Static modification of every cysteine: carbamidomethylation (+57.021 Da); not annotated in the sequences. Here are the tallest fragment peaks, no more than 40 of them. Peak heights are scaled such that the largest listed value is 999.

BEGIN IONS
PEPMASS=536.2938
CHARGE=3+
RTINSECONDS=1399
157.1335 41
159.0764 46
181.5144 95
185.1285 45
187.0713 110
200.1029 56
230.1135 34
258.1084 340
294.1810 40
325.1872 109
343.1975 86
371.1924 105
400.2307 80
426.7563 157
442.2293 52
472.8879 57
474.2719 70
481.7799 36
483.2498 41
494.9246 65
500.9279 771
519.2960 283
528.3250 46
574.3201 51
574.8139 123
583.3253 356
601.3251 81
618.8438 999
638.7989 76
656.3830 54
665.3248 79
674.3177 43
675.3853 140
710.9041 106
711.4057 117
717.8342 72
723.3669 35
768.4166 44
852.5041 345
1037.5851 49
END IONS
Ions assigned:
400.23: y3 +PQR
528.33: y4 +K
656.38: y5 +Q
852.50: y7 +PV
426.76: y7(2+)
1037.59: y9 +GQ
519.30: y9(2+)
583.33: y10(2+) +Q
618.84: y11(2+) +A
675.39: y12(2+) +L
710.90: y13(2+) +A
474.27: y13(3+)
768.42: y14(2+) +D
187.07: b2 +AD
258.11: b3 +A
371.19: b4 +L
442.23: b5 +A
574.81: y10-NH3(2+)
159.08: a2
230.11: a3
343.20: a4
157.13: internal AL-CO
185.13: internal AL
200.10: internal AQ
325.19: internal QPV
711.41: y13(2+) iso1
ID: ADALAQGQPVQKPQR - 0.99
Modifications: none
Elemental formula: C68H115N23O22
Calculated monoisotopic mass: 1605.8587 Da
Precursor error: +0.5 ppm
Explained intensity: 72%
Species: Chlamydomonas reinhardtii
Order not fixed by the main ion series: G7-Q8, P9-V10, P13-R15

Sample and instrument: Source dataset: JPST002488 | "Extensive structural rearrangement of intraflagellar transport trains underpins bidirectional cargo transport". Biological source: Chlamydomonas reinhardtii. Sample details: strain: CC-4422 (dhc1b-3, mt+); genotype: dhc1b-3 temperature-sensitive dynein-2 heavy chain mutant; material: cilia; treatment: 34 °C for 10 hours, in situ DSSO cross-linking; medium: Tris-acetate-phosphate (TAP); extract: DSSO cross-linked peptides, size exclusion chromatography fraction; fraction: SEC B12. Cleaved with trypsin. Mass spectrometer: Orbitrap Eclipse.